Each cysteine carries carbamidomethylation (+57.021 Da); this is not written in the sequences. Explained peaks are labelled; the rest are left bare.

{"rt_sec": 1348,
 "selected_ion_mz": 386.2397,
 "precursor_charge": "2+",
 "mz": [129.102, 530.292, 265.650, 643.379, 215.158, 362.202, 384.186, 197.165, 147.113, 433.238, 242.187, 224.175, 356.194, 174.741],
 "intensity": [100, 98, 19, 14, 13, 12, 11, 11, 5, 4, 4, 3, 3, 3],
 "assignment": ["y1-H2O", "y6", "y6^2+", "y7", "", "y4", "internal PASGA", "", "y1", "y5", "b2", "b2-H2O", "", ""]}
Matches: {"KLPASGAK": 0.99}
Mods: none | Molecular formula: C34H62N10O10 | Share of listed intensity explained: 90% | Source protein: UPF0577 protein KIAA1324-like (AWC38_SpisGene5271, A0A2B4SJ47) | Organism: Stylophora pistillata | Order not fixed by the main ion series: S5-A7

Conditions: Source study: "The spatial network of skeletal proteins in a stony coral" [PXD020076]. Biological source: Stylophora pistillata. Conditions of this sample: material: skeleton (cleaned skeletal powder); treatment: BS3 cross-linking; extract: EDTA-soluble skeletal organic matrix. The proteins had been digested by trypsin. Note that the instrument was Q Exactive HF.